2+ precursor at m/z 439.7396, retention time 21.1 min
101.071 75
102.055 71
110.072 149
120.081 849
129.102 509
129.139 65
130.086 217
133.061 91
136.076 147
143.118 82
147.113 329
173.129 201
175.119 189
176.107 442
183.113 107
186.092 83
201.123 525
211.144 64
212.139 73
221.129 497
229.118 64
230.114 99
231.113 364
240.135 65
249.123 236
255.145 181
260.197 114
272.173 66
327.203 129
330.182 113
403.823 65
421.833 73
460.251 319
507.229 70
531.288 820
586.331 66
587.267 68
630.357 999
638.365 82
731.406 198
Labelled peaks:
175.119  y1 +R
272.173  y2 +P
460.251  y4 +ST
531.288  y5 +A
630.357  y6 +V
731.406  y7 +T
249.123  b2 +FT
255.145  y2-NH3
231.113  b2-H2O
330.182  b3-H2O
221.129  a2
173.129  internal-TV-CO
183.113  internal-TV-H2O
201.123  internal-TV
120.081  imm F
Peptide matches:
1) FTVASTPR: 99%
Bonds covered: 6 of 7; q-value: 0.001; Species: Mycobacterium tuberculosis; Measured neutral mass: 877.465 Da

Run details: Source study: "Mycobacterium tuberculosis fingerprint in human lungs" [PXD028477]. Species in the dataset: Homo sapiens and Mycobacterium tuberculosis H37Rv. EBC lyophilised; 35 µg protein in 5% SDS, TCEP/chloroacetamide, S-Trap trypsin digestion; nanoLC C18 50 cm, 60 min gradient, Q Exactive HF-X DDA top12 HCD; Mascot search against human and M. tuberculosis H37Rv. Experimental condition: material: exhaled breath condensate; extract: total protein, trypsin digest. Proteins were cut into peptides with trypsin. Analysis was carried out on Q Exactive HF-X.